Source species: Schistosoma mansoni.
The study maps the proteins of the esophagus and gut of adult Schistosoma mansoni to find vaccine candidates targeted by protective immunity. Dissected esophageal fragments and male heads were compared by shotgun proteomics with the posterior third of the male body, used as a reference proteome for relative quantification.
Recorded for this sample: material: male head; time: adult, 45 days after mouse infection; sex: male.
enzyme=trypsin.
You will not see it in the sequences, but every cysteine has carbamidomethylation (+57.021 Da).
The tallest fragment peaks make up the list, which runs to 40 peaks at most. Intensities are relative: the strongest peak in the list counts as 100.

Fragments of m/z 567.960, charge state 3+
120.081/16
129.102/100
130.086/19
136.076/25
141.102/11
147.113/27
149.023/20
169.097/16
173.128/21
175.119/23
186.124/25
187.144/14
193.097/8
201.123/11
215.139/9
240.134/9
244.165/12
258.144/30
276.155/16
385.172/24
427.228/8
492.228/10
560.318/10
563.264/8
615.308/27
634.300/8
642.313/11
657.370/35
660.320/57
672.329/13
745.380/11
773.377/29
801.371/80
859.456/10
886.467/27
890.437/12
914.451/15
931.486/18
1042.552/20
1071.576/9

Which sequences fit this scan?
{"TIREDGELKPATDEK": "firm"}

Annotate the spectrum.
[(129.102, "y1-H2O"), (130.086, "y1-NH3"), (141.102, "int PA-CO"), (147.113, "y1"), (169.097, "int PA"), (186.124, "b3 2+"), (187.144, "a2"), (215.139, "b2"), (258.144, "y2-H2O"), (276.155, "y2"), (385.172, "int PATD"), (492.228, "y4"), (563.264, "y5"), (615.308, "b5"), (642.313, "y6-H2O"), (660.320, "y6"), (672.329, "b6"), (773.377, "a7"), (801.371, "b7"), (886.467, "a8"), (914.451, "b8"), (1042.552, "b9")]

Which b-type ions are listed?
b2, b3, b5, b6, b7, b8 and b9.

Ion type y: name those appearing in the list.
y1, y2, y4, y5 and y6.

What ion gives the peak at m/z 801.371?
The ion observed at m/z 801.371 is b7. It represents the first 7 residues (TIREDGE), charge 1+.

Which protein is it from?
ATP synthase subunit alpha (G4VLJ0), residues 517 to 531.